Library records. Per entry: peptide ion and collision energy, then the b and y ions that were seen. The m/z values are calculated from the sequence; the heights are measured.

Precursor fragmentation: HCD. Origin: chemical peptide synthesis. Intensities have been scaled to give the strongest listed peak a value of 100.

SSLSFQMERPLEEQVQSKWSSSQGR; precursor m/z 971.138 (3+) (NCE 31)
- (175.071 13) (b(2)+)
- (175.119 15) (y(1)+)
- (288.155 11) (b(3)+)
- (360.199 5) (y(3)+)
- (375.187 17) (b(4)+)
- (447.231 7) (y(4)+)
- (468.238 10) (y(8)++)
- (511.754 7) (y(9)++)
- (522.256 5) (b(5)+)
- (534.263 24) (y(5)+)
- (575.784 11) (y(10)++)
- (621.295 58) (y(6)+)
- (625.318 17) (y(11)++)
- (689.347 12) (y(12)++)
- (703.343 7) (b(12)++)
- (753.868 11) (y(13)++)
- (767.864 5) (b(13)++)
- (781.355 5) (b(7)+)
- (807.374 100) (y(7)+)
- (818.390 6) (y(14)++)
- (831.893 8) (b(14)++)
- (881.427 10) (b(15)++)
- (923.458 14) (y(16)++)
- (935.469 24) (y(8)+)
- (1001.509 14) (y(17)++)
- (1022.501 58) (y(9)+)
- (1066.030 6) (y(18)++)
- (1066.499 38) (b(9)+)
- (1131.550 24) (y(19)++)
- (1150.560 46) (y(10)+)
- (1195.579 22) (y(20)++)
- (1249.628 16) (y(11)+)
- (1269.114 28) (y(21)++)
- (1276.608 7) (b(22)++)
- (1276.635 7) (b(11)+)
- (1312.630 32) (y(22)++)
- (1377.687 7) (y(12)+)
- (1405.678 11) (b(12)+)
- (1534.721 11) (b(13)+)
- (1662.779 7) (b(14)+)
- (1761.848 6) (b(15)+)

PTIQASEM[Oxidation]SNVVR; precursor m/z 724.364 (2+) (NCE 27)
- (175.119 14) (y(1)+)
- (199.108 43) (b(2)+)
- (274.187 11) (y(2)+)
- (312.192 19) (b(3)+)
- (373.256 5) (y(3)+)
- (440.250 39) (b(4)+)
- (469.224 1) (y(8)++)
- (487.299 5) (y(4)+)
- (511.287 24) (b(5)+)
- (568.772 14) (y(10)++)
- (574.331 11) (y(5)+)
- (598.320 5) (b(6)+)
- (625.314 26) (y(11)++)
- (675.838 6) (y(12)++)
- (721.366 17) (y(6)+)
- (727.362 4) (b(7)+)
- (850.409 20) (y(7)+)
- (874.398 5) (b(8)+)
- (937.441 74) (y(8)+)
- (961.430 1) (b(9)+)
- (1008.478 100) (y(9)+)
- (1136.536 73) (y(10)+)
- (1174.541 4) (b(11)+)
- (1249.620 29) (y(11)+)
- (1273.609 4) (b(12)+)
- (1350.668 10) (y(12)+)

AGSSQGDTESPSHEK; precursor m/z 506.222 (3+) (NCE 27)
- (129.066 49) (b(2)+)
- (147.113 22) (y(1)+)
- (216.098 29) (b(3)+)
- (299.153 31) (y(5)++)
- (342.669 41) (y(6)++)
- (431.188 7) (b(5)+)
- (457.714 23) (y(8)++)
- (488.210 7) (b(6)+)
- (543.739 71) (y(10)++)
- (597.299 100) (y(5)+)
- (607.768 38) (y(11)++)
- (651.284 88) (y(12)++)
- (684.331 68) (y(6)+)
- (694.800 98) (y(13)++)
- (723.311 76) (y(14)++)
- (813.374 26) (y(7)+)
- (914.421 32) (y(8)+)
- (1086.470 35) (y(10)+)

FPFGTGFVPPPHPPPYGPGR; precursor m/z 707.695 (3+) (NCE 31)
- (175.119 3) (y(1)+)
- (245.128 21) (b(2)+)
- (323.669 11) (y(6)++)
- (329.193 1) (y(3)+)
- (372.195 45) (y(7)++)
- (386.215 3) (y(4)+)
- (392.197 5) (b(3)+)
- (420.722 75) (y(8)++)
- (449.218 5) (b(4)+)
- (489.251 5) (y(9)++)
- (537.778 5) (y(10)++)
- (549.278 3) (y(5)+)
- (550.266 4) (b(5)+)
- (586.304 27) (y(11)++)
- (607.287 6) (b(6)+)
- (634.830 85) (y(12)++)
- (641.324 9) (b(12)++)
- (646.331 23) (y(6)+)
- (684.365 7) (y(13)++)
- (689.851 1) (b(13)++)
- (738.377 1) (b(14)++)
- (743.383 33) (y(7)+)
- (754.356 8) (b(7)+)
- (757.899 1) (y(14)++)
- (786.410 4) (y(15)++)
- (786.904 4) (b(15)++)
- (836.933 2) (y(16)++)
- (840.436 100) (y(8)+)
- (853.424 48) (b(8)+)
- (865.444 8) (y(17)++)
- (938.978 7) (y(18)++)
- (945.472 2) (b(18)++)
- (950.477 2) (b(9)+)
- (977.495 8) (y(9)+)
- (987.505 1) (y(19)++)
- (1047.530 2) (b(10)+)
- (1074.548 13) (y(10)+)
- (1144.583 1) (b(11)+)
- (1171.601 11) (y(11)+)
- (1268.653 15) (y(12)+)
- (1281.641 7) (b(12)+)

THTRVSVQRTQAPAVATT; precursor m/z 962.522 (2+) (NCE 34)
- (221.113 8) (y(2)+)
- (239.114 53) (b(2)+)
- (496.263 12) (b(4)+)
- (559.309 13) (y(6)+)
- (630.346 19) (y(7)+)
- (647.852 12) (b(11)++)
- (683.371 19) (b(12)++)
- (781.432 9) (b(7)+)
- (816.950 26) (b(15)++)
- (843.468 23) (y(16)++)
- (852.469 17) (b(16)++)
- (902.992 30) (b(17)++)
- (909.490 28) (b(8)+)
- (911.998 100) (y(17)++)
- (1329.712 18) (y(13)+)
- (1428.781 16) (y(14)+)

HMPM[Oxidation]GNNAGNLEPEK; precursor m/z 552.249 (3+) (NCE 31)
- (147.113 13) (y(1)+)
- (257.101 5) (b(4)++)
- (269.107 28) (b(2)+)
- (276.155 8) (y(2)+)
- (285.612 4) (b(5)++)
- (342.633 6) (b(6)++)
- (366.159 1) (b(3)+)
- (373.208 100) (y(3)+)
- (399.655 27) (b(7)++)
- (435.173 33) (b(8)++)
- (502.251 16) (y(4)+)
- (513.195 28) (b(4)+)
- (570.216 8) (b(5)+)
- (577.247 4) (b(11)++)
- (615.335 15) (y(5)+)
- (684.259 17) (b(6)+)
- (729.378 17) (y(6)+)
- (786.399 84) (y(7)+)
- (798.302 28) (b(7)+)
- (857.436 14) (y(8)+)
- (869.339 4) (b(8)+)
- (926.361 2) (b(9)+)
- (971.479 6) (y(9)+)
- (1040.404 4) (b(10)+)

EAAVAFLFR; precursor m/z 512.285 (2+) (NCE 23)
- (175.119 2) (y(1)+)
- (201.087 10) (b(2)+)
- (272.124 16) (b(3)+)
- (291.674 1) (y(4)++)
- (322.187 11) (y(2)+)
- (327.192 1) (y(5)++)
- (371.193 9) (b(4)+)
- (376.726 6) (y(6)++)
- (412.245 3) (y(7)++)
- (435.271 20) (y(3)+)
- (442.230 4) (b(5)+)
- (447.763 1) (y(8)++)
- (582.340 47) (y(4)+)
- (589.298 1) (b(6)+)
- (653.377 100) (y(5)+)
- (702.382 1) (b(7)+)
- (752.445 20) (y(6)+)
- (823.482 18) (y(7)+)
- (849.451 1) (b(8)+)
- (894.520 1) (y(8)+)

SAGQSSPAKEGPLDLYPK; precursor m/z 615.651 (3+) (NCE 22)
- (147.113 1) (y(1)+)
- (159.076 29) (b(2)+)
- (216.098 5) (b(3)+)
- (244.166 6) (y(2)+)
- (344.156 13) (b(4)+)
- (407.229 2) (y(3)+)
- (407.706 1) (b(9)++)
- (423.242 9) (y(7)++)
- (431.188 6) (b(5)+)
- (451.753 3) (y(8)++)
- (472.228 3) (b(10)++)
- (500.738 7) (b(11)++)
- (516.274 1) (y(9)++)
- (518.221 4) (b(6)+)
- (520.313 3) (y(4)+)
- (549.265 1) (b(12)++)
- (580.322 3) (y(10)++)
- (605.807 1) (b(13)++)
- (635.340 3) (y(5)+)
- (663.320 2) (b(14)++)
- (664.366 33) (y(12)++)
- (686.310 1) (b(8)+)
- (707.882 29) (y(13)++)
- (719.862 2) (b(15)++)
- (748.424 1) (y(6)+)
- (751.398 84) (y(14)++)
- (801.394 2) (b(16)++)
- (814.405 1) (b(9)+)
- (815.428 11) (y(15)++)
- (843.938 100) (y(16)++)
- (845.477 8) (y(7)+)
- (879.457 4) (y(17)++)
- (902.498 5) (y(8)+)
- (943.448 1) (b(10)+)
- (1000.469 4) (b(11)+)
- (1031.541 2) (y(9)+)

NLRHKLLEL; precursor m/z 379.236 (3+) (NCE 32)
- (132.102 100) (y(1)+)
- (228.134 6) (b(2)+)
- (261.151 10) (b(4)++)
- (325.198 62) (b(5)++)
- (381.740 78) (b(6)++)
- (384.235 46) (b(3)+)
- (438.282 23) (b(7)++)
- (502.804 9) (b(8)++)
- (521.294 73) (b(4)+)
- (649.389 35) (b(5)+)
- (762.473 18) (b(6)+)

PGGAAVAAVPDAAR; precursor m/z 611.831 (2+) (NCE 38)
- (155.081 84) (b(2)+)
- (175.119 100) (y(1)+)
- (212.103 70) (b(3)+)
- (246.156 7) (y(2)+)
- (283.140 56) (b(4)+)
- (317.193 27) (y(3)+)
- (354.177 45) (b(5)+)
- (453.246 8) (b(6)+)
- (529.273 25) (y(5)+)
- (563.304 15) (y(13)++)
- (595.320 16) (b(8)+)
- (628.341 6) (y(6)+)
- (699.378 26) (y(7)+)
- (770.416 58) (y(8)+)
- (869.484 29) (y(9)+)
- (940.521 19) (y(10)+)
- (1125.601 17) (y(13)+)

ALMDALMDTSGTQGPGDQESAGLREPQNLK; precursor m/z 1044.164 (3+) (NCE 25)
- (147.113 2) (y(1)+)
- (185.128 29) (b(2)+)
- (260.197 3) (y(2)+)
- (316.169 7) (b(3)+)
- (374.240 6) (y(3)+)
- (431.196 29) (b(4)+)
- (442.751 3) (y(7)++)
- (502.233 40) (b(5)+)
- (527.804 5) (y(9)++)
- (563.322 2) (y(10)++)
- (599.351 17) (y(5)+)
- (606.838 5) (y(11)++)
- (615.317 35) (b(6)+)
- (671.360 2) (y(12)++)
- (728.394 5) (y(6)+)
- (735.389 11) (y(13)++)
- (746.358 9) (b(7)+)
- (792.902 4) (y(14)++)
- (821.413 4) (y(15)++)
- (861.384 8) (b(8)+)
- (869.940 26) (y(16)++)
- (884.495 4) (y(7)+)
- (898.450 71) (y(17)++)
- (962.480 17) (y(18)++)
- (1013.003 15) (y(19)++)
- (1041.514 47) (y(20)++)
- (1049.464 2) (b(10)+)
- (1054.600 6) (y(9)+)
- (1085.030 46) (y(21)++)
- (1125.637 2) (y(10)+)
- (1135.554 59) (y(22)++)
- (1193.068 85) (y(23)++)
- (1212.670 7) (y(11)+)
- (1258.588 100) (y(24)++)
- (1315.130 43) (y(25)++)
- (1335.592 2) (b(13)+)
- (1350.648 18) (y(26)++)
- (1408.162 20) (y(27)++)
- (1469.771 14) (y(13)+)
- (1473.682 12) (y(28)++)
- (1738.872 3) (y(16)+)
- (1795.893 3) (y(17)+)

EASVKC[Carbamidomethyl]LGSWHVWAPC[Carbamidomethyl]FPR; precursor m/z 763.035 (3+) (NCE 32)
- (175.119 4) (y(1)+)
- (201.087 6) (b(2)+)
- (272.172 6) (y(2)+)
- (288.119 10) (b(3)+)
- (338.665 3) (y(5)++)
- (387.187 3) (b(4)+)
- (419.240 1) (y(3)+)
- (423.213 1) (b(8)++)
- (585.287 9) (y(9)++)
- (628.298 34) (b(11)++)
- (675.313 3) (b(6)+)
- (676.324 49) (y(5)+)
- (677.832 15) (b(12)++)
- (678.327 14) (y(10)++)
- (747.361 36) (y(6)+)
- (750.354 6) (y(12)++)
- (770.872 2) (b(13)++)
- (788.397 3) (b(7)+)
- (806.390 7) (b(14)++)
- (806.896 11) (y(13)++)
- (845.419 1) (b(8)+)
- (886.911 15) (y(14)++)
- (932.451 4) (b(9)+)
- (933.440 100) (y(7)+)
- (950.958 15) (y(15)++)
- (1000.493 2) (y(16)++)
- (1032.508 38) (y(8)+)
- (1044.009 5) (y(17)++)
- (1118.530 11) (b(10)+)
- (1169.567 8) (y(9)+)
- (1255.589 1) (b(11)+)